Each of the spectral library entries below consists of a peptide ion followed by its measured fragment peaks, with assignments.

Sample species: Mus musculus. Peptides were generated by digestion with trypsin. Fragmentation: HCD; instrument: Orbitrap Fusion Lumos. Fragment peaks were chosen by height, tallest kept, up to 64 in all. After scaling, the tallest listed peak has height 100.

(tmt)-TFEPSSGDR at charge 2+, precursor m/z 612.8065
147.113   5.7 | 158.093   11.8 [y1-NH3] | 173.149   6.5 | 175.119   76.6 [y1] | 176.159   7.5 | 178.308   18.4 | 185.092   4.9 [internal-PS] | 186.152   5.0 | 188.159   10.5 | 213.086   6.0 |
230.170   79.1 [cleaved tag] | 236.103   4.8 | 248.180   6.1 | 255.108   6.2 | 273.118   8.7 [y2-NH3] | 287.191   14.1 | 303.223   16.8 [a1] | 313.207   6.0 | 330.140   8.1 [y3-NH3] | 331.217   31.4 [b1] |
347.119   5.2 [internal-SSGD] | 358.228   6.8 | 376.275   6.6 | 393.232   4.7 | 417.173   7.5 [y4-NH3] | 434.199   5.0 [y4] | 444.171   13.7 [internal-PSSGD] | 450.291   10.6 [a2] | 461.198   5.3 | 478.286   29.8 [b2] |
537.791   5.8 | 545.291   8.0 | 558.251   11.6 | 563.301   5.4 | 579.332   31.8 [a3] | 580.808   54.8 | 587.341   7.5 | 600.272   8.7 [y6-H2O] | 601.256   15.5 [y6-NH3] | 603.800   15.8 [prec-H2O^2+] |
605.296   6.6 | 607.328   91.8 [b3] | 618.283   100.0 [y6] | 701.386   5.1 | 704.381   4.6 [b4] | 747.327   10.3 [y7] | 761.425   6.2 | 763.417   10.4 [a5] | 789.415   6.2 | 791.413   17.4 [b5] |
850.449   6.9 [a6] | 860.436   5.5 [b6-H2O] | 878.447   5.0 [b6] | 894.394   30.9 [y8] | 995.443   20.4 | 1003.481   13.1 | 1005.492   10.1 | 1049.457   18.5 | 1050.499   19.3 [b8] | 1052.465   9.2 |
1066.479   18.2 | 1067.476   68.8 | 1067.568   5.6 | 1069.577   4.9
Estimated confidence: 99%